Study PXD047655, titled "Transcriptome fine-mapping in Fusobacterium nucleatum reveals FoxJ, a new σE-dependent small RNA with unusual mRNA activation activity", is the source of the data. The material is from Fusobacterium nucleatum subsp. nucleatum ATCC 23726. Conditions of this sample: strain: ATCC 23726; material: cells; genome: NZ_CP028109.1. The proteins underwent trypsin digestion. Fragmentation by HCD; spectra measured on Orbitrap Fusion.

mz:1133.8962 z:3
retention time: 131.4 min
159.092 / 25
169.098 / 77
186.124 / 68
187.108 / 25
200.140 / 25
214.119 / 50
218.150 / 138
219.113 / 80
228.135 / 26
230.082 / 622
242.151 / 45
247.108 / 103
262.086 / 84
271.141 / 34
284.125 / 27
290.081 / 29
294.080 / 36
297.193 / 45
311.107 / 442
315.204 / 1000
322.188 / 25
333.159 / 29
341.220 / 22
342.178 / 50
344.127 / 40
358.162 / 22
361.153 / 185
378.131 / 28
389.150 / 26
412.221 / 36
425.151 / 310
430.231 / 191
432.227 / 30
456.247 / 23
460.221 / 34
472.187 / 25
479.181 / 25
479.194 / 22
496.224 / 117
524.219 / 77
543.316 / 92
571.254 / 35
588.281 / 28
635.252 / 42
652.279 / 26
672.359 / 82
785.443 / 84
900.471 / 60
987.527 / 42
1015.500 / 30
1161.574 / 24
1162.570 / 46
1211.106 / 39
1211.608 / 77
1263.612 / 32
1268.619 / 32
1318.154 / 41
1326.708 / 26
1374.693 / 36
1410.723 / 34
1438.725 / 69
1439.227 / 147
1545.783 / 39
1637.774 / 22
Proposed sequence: YM[Oxidation]NVGAIVDVFERPIETWTFDDIEIDPAK
P(correct): 90%
Backbone bonds with an ion: 18 of 28 | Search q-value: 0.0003 | Source protein: Electron transfer flavoprotein domain protein (etfB, D5RDU8) | Position in protein: 188-216 | Observed mass: 3398.667 Da | Order not fixed by the main ion series: Y1-M2, G5-A6, F11-W18, A28-K29
Assigned peaks:
159.09,imm W
169.10,internal-PA
186.12,internal-NV-CO
200.14,y2-H2O
214.12,internal-NV
218.15,y2
228.14,internal-VGA
242.15,internal-GAI
247.11,b2-CH4SO
262.09,internal-M[Oxidation]N
271.14,internal-NVG
284.13,internal-DPA
297.19,y3-H2O
311.11,b2
315.20,y3
341.22,internal-VGAI
342.18,internal-NVGA
358.16,internal-DIE
361.15,b3-CH4SO
378.13,internal-FDD
412.22,y4-H2O
425.15,b3
430.23,y4
460.22,b4-CH4SO
479.18,internal-TFDD
496.22,a4
524.22,b4
543.32,y5
588.28,b6-CH4SO
635.25,b6-NH3
652.28,b6
672.36,y6
785.44,y7
900.47,y8
1015.50,y9
1161.57,y19²⁺
1162.57,y10
1211.11,y20²⁺
1211.61,y20²⁺ isotope
1263.61,y11
1268.62,y21²⁺
1318.15,y22²⁺
1374.69,y23²⁺
1438.73,y25²⁺
1439.23,y25²⁺ isotope